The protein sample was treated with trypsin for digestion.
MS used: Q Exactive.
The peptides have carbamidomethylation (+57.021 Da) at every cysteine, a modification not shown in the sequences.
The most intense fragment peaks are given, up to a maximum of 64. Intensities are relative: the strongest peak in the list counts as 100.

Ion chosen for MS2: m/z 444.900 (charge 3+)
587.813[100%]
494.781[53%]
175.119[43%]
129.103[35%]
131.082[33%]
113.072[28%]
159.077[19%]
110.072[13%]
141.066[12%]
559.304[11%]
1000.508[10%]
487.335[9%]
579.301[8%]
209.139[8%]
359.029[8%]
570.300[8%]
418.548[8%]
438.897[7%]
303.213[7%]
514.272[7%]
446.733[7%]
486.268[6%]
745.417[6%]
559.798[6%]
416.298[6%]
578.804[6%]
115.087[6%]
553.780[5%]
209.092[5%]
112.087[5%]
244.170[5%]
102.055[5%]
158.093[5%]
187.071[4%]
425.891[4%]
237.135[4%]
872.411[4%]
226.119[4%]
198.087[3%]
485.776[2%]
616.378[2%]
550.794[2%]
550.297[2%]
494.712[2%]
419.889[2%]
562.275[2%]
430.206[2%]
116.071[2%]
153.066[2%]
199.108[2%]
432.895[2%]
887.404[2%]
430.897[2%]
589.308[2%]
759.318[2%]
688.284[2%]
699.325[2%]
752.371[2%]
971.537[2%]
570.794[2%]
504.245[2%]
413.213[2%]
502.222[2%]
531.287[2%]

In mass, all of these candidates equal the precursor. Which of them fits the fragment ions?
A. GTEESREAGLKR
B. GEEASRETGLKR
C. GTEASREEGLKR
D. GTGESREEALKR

D, sequence GTGESREEALKR. Totals of matched b and y ions: 5 for A, 5 for B, 5 for C and 11 for D.

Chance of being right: 99%
Annotated peaks: immonium E = 102.055, immonium R-NH3 = 112.087, a2 = 131.082, b2-H2O = 141.066, y1-NH3 = 158.093, b2 = 159.077, y1 = 175.119, int. GE = 187.071, b3-H2O = 198.087, y4^2 = 244.170, y2 = 303.213, y3 = 416.298, y11^3 = 425.891, int. GESR = 430.206, p-H2O^3 = 438.897, y8-H2O^2 = 485.776, y8-NH3^2 = 486.268, y4 = 487.335, y8^2 = 494.781, int. ESRE = 502.222, y9-H2O^2 = 550.297, y9-NH3^2 = 550.794, y9^2 = 559.304, y10-H2O^2 = 578.804, y10-NH3^2 = 579.301, y10^2 = 587.813, y5 = 616.378, y6 = 745.417